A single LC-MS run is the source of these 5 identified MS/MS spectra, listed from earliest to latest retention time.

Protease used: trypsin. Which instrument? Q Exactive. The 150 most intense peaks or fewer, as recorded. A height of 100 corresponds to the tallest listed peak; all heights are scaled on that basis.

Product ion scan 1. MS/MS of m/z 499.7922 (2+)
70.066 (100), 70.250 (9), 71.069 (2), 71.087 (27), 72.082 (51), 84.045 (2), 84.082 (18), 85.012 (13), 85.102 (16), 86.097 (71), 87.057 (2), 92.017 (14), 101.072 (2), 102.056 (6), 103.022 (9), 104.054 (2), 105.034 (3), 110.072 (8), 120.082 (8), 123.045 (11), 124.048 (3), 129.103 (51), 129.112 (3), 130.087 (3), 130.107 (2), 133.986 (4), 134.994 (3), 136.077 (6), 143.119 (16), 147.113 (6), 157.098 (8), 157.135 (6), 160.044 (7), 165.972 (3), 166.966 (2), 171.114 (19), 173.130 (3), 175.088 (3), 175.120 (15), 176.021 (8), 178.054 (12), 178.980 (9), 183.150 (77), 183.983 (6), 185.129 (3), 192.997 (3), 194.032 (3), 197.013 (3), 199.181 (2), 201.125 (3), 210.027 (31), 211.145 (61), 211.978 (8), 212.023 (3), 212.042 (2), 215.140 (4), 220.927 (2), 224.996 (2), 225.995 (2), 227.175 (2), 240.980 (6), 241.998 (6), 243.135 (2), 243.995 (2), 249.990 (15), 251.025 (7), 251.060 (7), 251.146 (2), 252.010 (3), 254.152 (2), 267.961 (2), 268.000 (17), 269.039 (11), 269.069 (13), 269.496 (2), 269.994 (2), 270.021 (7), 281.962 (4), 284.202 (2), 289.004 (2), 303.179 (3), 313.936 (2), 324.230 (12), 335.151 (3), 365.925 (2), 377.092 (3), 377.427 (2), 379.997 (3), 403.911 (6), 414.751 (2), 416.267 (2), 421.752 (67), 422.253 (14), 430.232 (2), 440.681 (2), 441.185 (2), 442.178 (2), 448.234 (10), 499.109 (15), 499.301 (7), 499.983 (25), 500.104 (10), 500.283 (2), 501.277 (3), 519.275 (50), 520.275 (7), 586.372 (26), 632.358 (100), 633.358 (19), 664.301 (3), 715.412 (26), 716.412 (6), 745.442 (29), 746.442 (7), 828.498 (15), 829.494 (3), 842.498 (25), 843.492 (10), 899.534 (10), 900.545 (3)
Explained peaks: 175.120 -> y1, 335.151 -> y2, 448.234 -> y3, 519.275 -> y4, 632.358 -> y5, 745.442 -> y6, 842.498 -> y7, 421.752 -> y7++, 157.098 -> b2, 254.152 -> b3, 129.103 -> a2, 157.135 -> int. LA-CO, 183.150 -> int. PL-CO, 185.129 -> int. LA, 199.181 -> int. LL-CO, 211.145 -> int. PL, 227.175 -> int. LL, 324.230 -> int. PLL, 70.066 -> Imm-P, 72.082 -> Imm-V, 86.097 -> Imm-L/I, 71.069 -> Imm-P 13C, 130.107 -> a2 13C, 422.253 -> y7++ 13C, 520.275 -> y4 13C, 633.358 -> y5 13C, 746.442 -> y6 13C
Peptide matches:
1) GVPLLAIC[Carbamidomethyl]R (confidence 99%)
Another precursor seems to contribute: VAIEGLLQR/2 at m/z 499.80, with 171.114 -> b2, 303.179 -> y2, 586.372 -> y5, 715.412 -> y6, 828.498 -> y7, 899.534 -> y8

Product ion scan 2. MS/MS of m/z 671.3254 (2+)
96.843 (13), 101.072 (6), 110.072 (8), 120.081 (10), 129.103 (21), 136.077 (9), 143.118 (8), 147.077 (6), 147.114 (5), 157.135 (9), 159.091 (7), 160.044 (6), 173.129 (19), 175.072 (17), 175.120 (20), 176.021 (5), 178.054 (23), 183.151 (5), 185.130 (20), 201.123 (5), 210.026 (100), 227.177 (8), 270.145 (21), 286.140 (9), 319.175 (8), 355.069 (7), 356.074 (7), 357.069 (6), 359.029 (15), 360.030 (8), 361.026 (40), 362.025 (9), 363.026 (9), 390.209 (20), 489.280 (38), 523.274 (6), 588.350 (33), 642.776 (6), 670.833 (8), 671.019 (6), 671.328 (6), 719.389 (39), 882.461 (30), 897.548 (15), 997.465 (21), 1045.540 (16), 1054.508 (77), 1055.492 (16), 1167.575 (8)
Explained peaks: 175.120 -> y1, 319.175 -> y3, 390.209 -> y4, 489.280 -> y5, 588.350 -> y6, 719.389 -> y7, 882.461 -> y8, 997.465 -> y9, 1054.508 -> y10, 1167.575 -> y11, 175.072 -> b2, 270.145 -> b3-H2O, 147.077 -> a2, 671.328 -> precursor++, 173.129 -> int. SL-CO, 201.123 -> int. SL, 286.140 -> int. LGD, 136.077 -> Imm-Y
Peptide matches:
1) SSLGDYMVVASGR (confidence 99%)

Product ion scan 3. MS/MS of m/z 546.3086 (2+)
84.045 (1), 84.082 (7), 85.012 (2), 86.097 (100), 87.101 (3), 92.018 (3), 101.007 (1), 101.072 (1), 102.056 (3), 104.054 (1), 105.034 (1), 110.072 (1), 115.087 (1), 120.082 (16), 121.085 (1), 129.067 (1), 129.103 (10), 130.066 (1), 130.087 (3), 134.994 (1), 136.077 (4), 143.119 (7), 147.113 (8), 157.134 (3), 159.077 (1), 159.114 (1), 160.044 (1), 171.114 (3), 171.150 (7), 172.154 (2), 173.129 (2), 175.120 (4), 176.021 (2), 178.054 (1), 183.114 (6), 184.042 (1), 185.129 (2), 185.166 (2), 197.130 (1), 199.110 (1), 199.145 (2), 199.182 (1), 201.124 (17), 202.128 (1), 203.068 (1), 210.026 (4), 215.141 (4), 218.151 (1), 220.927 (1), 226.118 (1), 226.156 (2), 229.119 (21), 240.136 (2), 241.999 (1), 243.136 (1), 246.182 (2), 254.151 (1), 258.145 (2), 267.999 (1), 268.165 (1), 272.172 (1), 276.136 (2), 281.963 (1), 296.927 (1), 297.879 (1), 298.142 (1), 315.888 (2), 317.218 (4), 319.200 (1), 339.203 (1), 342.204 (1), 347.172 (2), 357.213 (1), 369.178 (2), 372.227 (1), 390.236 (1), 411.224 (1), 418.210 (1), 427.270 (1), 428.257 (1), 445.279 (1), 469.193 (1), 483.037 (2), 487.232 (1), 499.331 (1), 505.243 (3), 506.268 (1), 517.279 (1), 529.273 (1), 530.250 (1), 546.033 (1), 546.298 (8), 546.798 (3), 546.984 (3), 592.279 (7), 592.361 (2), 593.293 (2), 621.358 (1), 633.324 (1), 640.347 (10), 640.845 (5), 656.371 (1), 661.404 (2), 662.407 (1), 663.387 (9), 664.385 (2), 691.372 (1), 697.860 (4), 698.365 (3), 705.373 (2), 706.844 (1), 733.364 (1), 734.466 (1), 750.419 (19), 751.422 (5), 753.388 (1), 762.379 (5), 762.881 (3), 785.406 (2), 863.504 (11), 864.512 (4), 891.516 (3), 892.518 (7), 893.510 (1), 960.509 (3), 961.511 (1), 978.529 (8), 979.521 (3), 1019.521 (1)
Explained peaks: 147.113 -> y1, 246.182 -> y2, 317.218 -> y3, 445.279 -> y4, 663.387 -> y6, 750.419 -> y7, 863.504 -> y8, 978.529 -> y9, 229.119 -> b2, 342.204 -> b3, 129.103 -> y1-H2O, 130.087 -> y1-NH3, 427.270 -> y4-H2O, 428.257 -> y4-NH3, 411.224 -> b4-H2O, 201.124 -> a2, 143.119 -> int. AV-CO, 159.077 -> int. SA, 171.114 -> int. AV, 276.136 -> int. FQ, 347.172 -> int. AFQ, 418.210 -> int. AFQA, 84.045 -> Imm-Q-NH3, 84.082 -> Imm-K-NH3, 86.097 -> Imm-L/I, 101.072 -> Imm-Q, 120.082 -> Imm-F, 87.101 -> Imm-L/I 13C, 121.085 -> Imm-F 13C, 202.128 -> a2 13C, 664.385 -> y6 13C, 751.422 -> y7 13C, 864.512 -> y8 13C
Peptide matches:
1) LDLSAFQAVK (confidence 99%)

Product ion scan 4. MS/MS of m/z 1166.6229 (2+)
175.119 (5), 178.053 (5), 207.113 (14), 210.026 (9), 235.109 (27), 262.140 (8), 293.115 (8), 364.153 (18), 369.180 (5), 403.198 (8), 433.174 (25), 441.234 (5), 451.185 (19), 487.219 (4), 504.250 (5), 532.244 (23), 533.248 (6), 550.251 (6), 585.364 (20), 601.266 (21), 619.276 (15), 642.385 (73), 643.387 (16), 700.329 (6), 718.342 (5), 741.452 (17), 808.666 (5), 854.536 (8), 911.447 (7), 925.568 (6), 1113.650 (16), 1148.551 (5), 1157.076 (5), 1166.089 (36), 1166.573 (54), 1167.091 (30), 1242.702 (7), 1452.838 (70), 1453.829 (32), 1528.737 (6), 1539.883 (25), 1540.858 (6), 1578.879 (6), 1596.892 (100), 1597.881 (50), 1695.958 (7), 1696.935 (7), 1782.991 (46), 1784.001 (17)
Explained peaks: 262.140 -> y2, 585.364 -> y5, 642.385 -> y6, 741.452 -> y7, 854.536 -> y8, 925.568 -> y9, 1113.650 -> y11, 1242.702 -> y12, 1452.838 -> y14, 1539.883 -> y15, 1596.892 -> y16, 1695.958 -> y17, 1782.991 -> y18, 235.109 -> b2, 364.153 -> b3, 451.185 -> b4, 550.251 -> b5, 1578.879 -> y16-H2O, 433.174 -> b4-H2O, 532.244 -> b5-H2O, 619.276 -> b6-H2O, 718.342 -> b7-H2O, 207.113 -> a2, 293.115 -> int. YE, 441.234 -> int. PLET, 533.248 -> b5-H2O 13C, 643.387 -> y6 13C, 1453.829 -> y14 13C, 1784.001 -> y18 13C
Peptide matches:
1) AYESVSVGSPLETSALVGPLIDK (confidence 99%)

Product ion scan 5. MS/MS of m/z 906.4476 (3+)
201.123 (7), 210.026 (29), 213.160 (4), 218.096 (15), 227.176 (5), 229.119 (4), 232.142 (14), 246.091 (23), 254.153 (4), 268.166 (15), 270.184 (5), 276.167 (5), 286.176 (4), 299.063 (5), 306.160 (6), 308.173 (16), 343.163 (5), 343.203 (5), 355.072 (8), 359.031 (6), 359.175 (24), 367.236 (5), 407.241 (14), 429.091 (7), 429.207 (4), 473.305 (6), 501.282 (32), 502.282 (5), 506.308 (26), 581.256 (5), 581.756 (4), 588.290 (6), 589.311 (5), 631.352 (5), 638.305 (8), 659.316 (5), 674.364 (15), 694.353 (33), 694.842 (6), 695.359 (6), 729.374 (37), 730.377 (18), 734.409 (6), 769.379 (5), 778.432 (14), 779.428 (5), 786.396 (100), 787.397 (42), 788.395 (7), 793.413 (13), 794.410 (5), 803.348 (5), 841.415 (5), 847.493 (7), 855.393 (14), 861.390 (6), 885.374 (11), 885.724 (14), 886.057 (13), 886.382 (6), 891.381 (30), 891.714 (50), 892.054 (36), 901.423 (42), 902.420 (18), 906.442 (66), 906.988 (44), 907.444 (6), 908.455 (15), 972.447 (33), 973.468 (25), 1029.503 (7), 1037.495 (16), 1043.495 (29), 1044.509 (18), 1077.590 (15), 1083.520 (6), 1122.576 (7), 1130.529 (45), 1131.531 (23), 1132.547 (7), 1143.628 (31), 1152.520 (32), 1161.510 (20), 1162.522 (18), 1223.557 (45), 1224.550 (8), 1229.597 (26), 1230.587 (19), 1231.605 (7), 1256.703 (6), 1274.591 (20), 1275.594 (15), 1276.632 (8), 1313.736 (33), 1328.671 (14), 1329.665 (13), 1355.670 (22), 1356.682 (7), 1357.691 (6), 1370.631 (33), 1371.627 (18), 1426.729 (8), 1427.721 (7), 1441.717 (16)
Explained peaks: 232.142 -> y2, 694.353 -> y6, 793.413 -> y7, 908.455 -> y8, 1037.495 -> y9, 1152.520 -> y10, 1223.557 -> y11, 1370.631 -> y12, 308.173 -> b3, 407.241 -> b4, 506.308 -> b5, 734.409 -> b7, 847.493 -> b8, 674.364 -> b13++, 589.311 -> y5-H2O, 343.163 -> int. LDN, 695.359 -> y6 13C, 794.410 -> y7 13C, 1371.627 -> y12 13C
Peptide matches:
1) VAHVVPMLSLDNAFADEDVSEFVGR (confidence 99%)